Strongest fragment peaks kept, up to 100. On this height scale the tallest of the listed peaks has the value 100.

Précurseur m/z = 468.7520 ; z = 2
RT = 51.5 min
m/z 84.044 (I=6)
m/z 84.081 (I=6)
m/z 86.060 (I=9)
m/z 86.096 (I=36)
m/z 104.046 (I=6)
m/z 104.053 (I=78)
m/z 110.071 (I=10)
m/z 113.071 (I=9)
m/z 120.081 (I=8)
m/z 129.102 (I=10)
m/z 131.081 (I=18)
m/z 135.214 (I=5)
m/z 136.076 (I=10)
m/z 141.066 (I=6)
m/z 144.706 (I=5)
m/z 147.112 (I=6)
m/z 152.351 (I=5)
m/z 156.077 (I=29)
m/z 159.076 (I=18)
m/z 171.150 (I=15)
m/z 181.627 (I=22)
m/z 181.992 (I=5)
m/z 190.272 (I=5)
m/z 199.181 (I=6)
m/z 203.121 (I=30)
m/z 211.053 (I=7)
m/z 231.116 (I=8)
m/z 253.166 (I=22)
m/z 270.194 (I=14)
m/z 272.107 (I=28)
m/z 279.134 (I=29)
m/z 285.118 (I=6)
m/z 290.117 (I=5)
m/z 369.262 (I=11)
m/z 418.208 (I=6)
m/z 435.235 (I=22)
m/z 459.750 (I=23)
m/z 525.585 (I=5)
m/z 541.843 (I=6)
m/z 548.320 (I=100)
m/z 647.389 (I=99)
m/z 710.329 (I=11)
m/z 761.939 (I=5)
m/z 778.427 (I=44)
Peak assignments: 279.134: y2 +PY, 435.235: y3 +R, 548.320: y4 +I, 647.389: y5 +V, 778.427: y6 +M, 159.076: b2 +GT, 290.117: b3 +M, 418.208: y3-NH3, 141.066: b2-H2O, 272.107: b3-H2O, 131.081: a2, 459.750: p-H2O^2, 203.121: int(MV-CO), 231.116: int(MV), 270.194: int(IR), 369.262: int(VIR), 86.096: L/I immonium, 104.053: M immonium, 136.076: Y immonium
Best candidate: GTMVIRPY [confident]
Theoretical neutral mass: 935.4899 Da
Mass error: -0.5 ppm
Intensity explained: 72%
Observed mass: 935.489 Da
Order not shown by the fragments: G1-T2, P7-Y8

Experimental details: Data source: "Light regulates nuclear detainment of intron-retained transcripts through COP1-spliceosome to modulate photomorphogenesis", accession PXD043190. organism=Arabidopsis thaliana. Sample details: genotype: DCS1 overexpression (YFP tag); treatment: immunoprecipitation bait DCS1 (YFP tag). Cleavage enzyme: trypsin. Mass spectrometer: Orbitrap Fusion. Fragmentation method: HCD.